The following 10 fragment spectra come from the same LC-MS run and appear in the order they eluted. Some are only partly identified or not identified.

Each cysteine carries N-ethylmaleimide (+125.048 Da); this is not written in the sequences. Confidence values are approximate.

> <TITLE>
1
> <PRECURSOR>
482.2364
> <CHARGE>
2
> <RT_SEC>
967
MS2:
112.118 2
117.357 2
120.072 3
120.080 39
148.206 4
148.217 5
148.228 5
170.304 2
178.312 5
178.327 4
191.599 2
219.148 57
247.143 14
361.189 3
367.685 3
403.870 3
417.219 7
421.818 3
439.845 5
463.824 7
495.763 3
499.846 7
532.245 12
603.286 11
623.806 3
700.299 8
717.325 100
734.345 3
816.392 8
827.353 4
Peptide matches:
- FVNADNQR, probable, 85%
- another sequence or form, unlikely, 15%
Interpreted peaks: [(120.080, "Imm-F"), (219.148, "a2"), (247.143, "b2"), (361.189, "b3"), (417.219, "y3"), (532.245, "y4"), (603.286, "y5"), (700.299, "y6-NH3"), (717.325, "y6"), (816.392, "y7")]

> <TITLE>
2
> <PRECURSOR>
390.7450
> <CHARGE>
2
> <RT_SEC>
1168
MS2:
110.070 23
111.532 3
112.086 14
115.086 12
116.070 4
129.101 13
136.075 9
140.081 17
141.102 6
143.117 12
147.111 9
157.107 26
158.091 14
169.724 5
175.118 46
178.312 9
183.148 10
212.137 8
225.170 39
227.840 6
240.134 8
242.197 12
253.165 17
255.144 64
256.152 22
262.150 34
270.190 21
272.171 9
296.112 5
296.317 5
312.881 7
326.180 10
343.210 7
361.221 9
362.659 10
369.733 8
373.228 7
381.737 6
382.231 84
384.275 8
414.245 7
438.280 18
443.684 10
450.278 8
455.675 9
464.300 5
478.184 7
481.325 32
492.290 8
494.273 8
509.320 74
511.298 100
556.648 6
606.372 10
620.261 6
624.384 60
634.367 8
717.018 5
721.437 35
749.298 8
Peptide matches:
- RLPAAPR, probable, 90%
Interpreted peaks: [(112.086, "Imm-R-NH3"), (157.107, "y1-H2O"), (158.091, "y1-NH3"), (175.118, "y1"), (240.134, "internal PAA"), (242.197, "a2"), (253.165, "b2-NH3"), (255.144, "y2-NH3"), (256.152, "y5++"), (270.190, "b2"), (272.171, "y2"), (326.180, "y3-NH3"), (343.210, "y3"), (381.737, "p-H2O++"), (382.231, "p-NH3++"), (414.245, "y4"), (438.280, "b4"), (481.325, "a5"), (492.290, "b5-NH3"), (494.273, "y5-NH3"), (509.320, "b5"), (511.298, "y5"), (606.372, "b6"), (624.384, "y6")]

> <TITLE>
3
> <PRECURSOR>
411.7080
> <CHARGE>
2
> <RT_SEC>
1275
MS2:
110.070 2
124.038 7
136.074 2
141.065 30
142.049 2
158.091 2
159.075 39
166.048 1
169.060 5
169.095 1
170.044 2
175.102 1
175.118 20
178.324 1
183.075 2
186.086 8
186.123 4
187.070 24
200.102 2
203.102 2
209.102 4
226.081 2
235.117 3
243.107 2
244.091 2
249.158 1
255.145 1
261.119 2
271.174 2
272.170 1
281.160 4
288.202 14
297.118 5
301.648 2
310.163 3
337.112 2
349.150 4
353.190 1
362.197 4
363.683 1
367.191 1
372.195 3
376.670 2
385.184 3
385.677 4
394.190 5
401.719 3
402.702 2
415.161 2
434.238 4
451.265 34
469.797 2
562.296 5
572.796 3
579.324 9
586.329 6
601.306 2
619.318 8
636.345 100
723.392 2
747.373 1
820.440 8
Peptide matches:
- GEGQYLR, probable, 90%
Interpreted peaks: [(136.074, "Imm-Y"), (158.091, "y1-NH3"), (159.075, "a2"), (169.060, "b2-H2O"), (175.118, "y1"), (186.086, "internal GQ"), (187.070, "b2"), (226.081, "b3-H2O"), (244.091, "b3"), (271.174, "y2-NH3"), (288.202, "y2"), (310.163, "y5-NH3++"), (349.150, "internal GQY"), (402.702, "p-H2O++"), (434.238, "y3-NH3"), (451.265, "y3"), (562.296, "y4-NH3"), (579.324, "y4"), (619.318, "y5-NH3"), (636.345, "y5"), (747.373, "y6-H2O")]

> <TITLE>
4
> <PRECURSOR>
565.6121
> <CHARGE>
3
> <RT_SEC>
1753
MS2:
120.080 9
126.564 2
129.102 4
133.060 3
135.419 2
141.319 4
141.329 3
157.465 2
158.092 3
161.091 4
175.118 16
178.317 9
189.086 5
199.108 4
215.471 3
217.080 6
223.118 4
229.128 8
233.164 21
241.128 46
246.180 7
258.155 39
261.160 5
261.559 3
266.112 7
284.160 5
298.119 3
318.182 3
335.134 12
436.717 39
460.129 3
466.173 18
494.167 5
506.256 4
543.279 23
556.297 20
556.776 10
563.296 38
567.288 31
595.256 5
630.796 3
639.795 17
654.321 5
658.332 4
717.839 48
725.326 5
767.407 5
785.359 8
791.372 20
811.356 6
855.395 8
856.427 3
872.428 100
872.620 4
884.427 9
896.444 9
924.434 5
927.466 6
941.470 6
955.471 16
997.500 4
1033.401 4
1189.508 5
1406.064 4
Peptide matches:
- LFGVTGHQGNHGEDVK, probable, 90%
Interpreted peaks: [(120.080, "Imm-F"), (129.102, "y1-H2O"), (233.164, "a2"), (246.180, "y2"), (261.160, "b2"), (318.182, "b3"), (506.256, "b10++"), (630.796, "y12-H2O++"), (639.795, "y12++"), (717.839, "y14++"), (725.326, "b14++"), (791.372, "y15++"), (855.395, "y8")]

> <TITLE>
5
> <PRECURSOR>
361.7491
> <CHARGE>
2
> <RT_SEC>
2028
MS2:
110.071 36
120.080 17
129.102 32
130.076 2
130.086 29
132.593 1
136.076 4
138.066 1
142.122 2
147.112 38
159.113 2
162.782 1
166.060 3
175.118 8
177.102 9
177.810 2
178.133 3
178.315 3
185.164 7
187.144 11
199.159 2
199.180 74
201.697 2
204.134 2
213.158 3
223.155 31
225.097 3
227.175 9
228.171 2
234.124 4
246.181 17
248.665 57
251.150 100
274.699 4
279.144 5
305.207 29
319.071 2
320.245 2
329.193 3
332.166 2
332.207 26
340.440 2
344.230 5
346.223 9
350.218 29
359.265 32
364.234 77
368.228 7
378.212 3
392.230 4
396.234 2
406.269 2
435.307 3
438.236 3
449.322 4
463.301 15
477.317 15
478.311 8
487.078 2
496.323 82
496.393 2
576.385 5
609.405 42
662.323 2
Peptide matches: no peptide assigned

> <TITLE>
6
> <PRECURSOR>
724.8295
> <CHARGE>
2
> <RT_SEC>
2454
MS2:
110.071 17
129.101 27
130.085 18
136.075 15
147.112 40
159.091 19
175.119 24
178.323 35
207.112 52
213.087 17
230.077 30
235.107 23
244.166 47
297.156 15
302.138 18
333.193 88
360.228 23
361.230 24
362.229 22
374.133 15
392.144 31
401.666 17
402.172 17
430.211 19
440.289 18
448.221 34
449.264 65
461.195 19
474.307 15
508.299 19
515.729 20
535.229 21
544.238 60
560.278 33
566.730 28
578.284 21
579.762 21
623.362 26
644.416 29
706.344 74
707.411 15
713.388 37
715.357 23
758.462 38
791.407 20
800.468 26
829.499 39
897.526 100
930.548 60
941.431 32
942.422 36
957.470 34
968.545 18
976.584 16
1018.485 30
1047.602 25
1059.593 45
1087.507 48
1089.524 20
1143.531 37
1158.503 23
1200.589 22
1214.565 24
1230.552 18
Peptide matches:
- SFADADEGTDPVPK, probable, 90%
Interpreted peaks: [(129.101, "y1-H2O"), (130.085, "y1-NH3"), (147.112, "y1"), (207.112, "a2"), (235.107, "b2"), (244.166, "y2"), (440.289, "y4"), (713.388, "y7"), (957.470, "y9"), (1143.531, "y11"), (1214.565, "y12")]

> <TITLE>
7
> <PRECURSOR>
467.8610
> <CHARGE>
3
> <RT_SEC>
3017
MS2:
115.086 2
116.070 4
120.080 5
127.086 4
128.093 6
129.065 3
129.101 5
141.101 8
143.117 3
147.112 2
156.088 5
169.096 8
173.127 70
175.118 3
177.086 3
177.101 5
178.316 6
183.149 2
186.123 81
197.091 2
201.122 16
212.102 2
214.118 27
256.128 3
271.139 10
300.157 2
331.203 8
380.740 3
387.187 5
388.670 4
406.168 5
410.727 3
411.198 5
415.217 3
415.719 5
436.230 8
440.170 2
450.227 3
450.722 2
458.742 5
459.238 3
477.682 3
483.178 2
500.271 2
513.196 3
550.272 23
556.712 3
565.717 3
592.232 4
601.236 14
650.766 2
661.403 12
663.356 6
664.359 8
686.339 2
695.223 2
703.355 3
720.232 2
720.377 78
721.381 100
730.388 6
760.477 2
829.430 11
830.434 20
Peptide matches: none found

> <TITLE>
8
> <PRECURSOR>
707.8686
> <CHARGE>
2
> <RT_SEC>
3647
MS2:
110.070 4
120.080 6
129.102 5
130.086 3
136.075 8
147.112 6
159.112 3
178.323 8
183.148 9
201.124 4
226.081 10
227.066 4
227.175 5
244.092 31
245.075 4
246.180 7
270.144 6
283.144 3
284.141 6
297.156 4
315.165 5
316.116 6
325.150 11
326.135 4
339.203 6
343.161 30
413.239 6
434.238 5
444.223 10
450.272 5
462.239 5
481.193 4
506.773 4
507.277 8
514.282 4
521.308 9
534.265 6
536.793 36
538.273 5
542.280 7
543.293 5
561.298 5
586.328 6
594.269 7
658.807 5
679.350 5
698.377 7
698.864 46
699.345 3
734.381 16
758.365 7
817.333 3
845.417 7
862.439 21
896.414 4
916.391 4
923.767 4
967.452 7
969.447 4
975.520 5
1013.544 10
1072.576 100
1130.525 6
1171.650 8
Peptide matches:
- QDVPIQSLSGGWK, confident, 99%
Interpreted peaks: [(129.102, "y1-H2O"), (130.086, "y1-NH3"), (147.112, "y1"), (201.124, "internal SL"), (226.081, "b2-H2O"), (227.066, "b2-NH3"), (244.092, "b2"), (315.165, "a3"), (325.150, "b3-H2O"), (326.135, "b3-NH3"), (339.203, "internal PIQ"), (343.161, "b3"), (534.265, "y5"), (536.793, "y10++"), (586.328, "y11++"), (698.864, "p-H2O++"), (734.381, "y7"), (845.417, "y8-NH3"), (862.439, "y8"), (975.520, "y9"), (1072.576, "y10"), (1171.650, "y11")]

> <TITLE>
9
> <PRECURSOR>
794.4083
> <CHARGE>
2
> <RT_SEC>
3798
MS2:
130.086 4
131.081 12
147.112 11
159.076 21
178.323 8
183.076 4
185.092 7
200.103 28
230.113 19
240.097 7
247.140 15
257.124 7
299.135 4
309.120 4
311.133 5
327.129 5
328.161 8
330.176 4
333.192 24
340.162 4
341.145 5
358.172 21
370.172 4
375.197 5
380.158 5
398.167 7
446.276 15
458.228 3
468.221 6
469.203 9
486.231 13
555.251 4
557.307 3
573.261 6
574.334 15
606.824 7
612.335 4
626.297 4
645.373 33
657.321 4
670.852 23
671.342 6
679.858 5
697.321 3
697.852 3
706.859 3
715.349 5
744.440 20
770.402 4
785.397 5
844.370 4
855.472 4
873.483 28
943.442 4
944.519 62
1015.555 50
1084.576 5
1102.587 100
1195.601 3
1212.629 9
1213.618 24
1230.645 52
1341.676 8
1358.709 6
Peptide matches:
- ASAQEWDGVALKQGK, possible, 60%
- another sequence or form, possible, 40%
Interpreted peaks: [(130.086, "y1-NH3"), (131.081, "a2"), (147.112, "y1"), (159.076, "b2"), (230.113, "b3"), (330.176, "a4"), (340.162, "b4-H2O"), (341.145, "b4-NH3"), (358.172, "b4"), (469.203, "b5-H2O"), (606.824, "y11-H2O++"), (670.852, "y12-H2O++"), (671.342, "y12-NH3++"), (679.858, "y12++"), (706.859, "y13-NH3++"), (785.397, "p-H2O++"), (1084.576, "y10-NH3"), (1212.629, "y11-H2O"), (1213.618, "y11-NH3"), (1230.645, "y11"), (1341.676, "y12-NH3"), (1358.709, "y12")]

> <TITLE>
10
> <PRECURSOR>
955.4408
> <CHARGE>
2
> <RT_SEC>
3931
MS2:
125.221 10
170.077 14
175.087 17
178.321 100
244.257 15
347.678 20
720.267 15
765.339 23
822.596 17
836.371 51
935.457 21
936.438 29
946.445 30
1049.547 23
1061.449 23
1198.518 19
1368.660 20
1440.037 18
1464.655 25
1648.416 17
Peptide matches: unknown

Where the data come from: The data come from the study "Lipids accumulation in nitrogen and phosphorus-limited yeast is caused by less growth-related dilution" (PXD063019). The study covers Yarrowia lipolytica and Rhodotorula toruloides. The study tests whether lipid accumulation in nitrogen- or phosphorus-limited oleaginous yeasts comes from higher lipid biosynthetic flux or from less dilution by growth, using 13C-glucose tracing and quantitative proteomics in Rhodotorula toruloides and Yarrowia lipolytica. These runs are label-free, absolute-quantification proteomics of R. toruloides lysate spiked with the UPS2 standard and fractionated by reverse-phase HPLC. Proteins were digested with trypsin. Fragmentation method: HCD.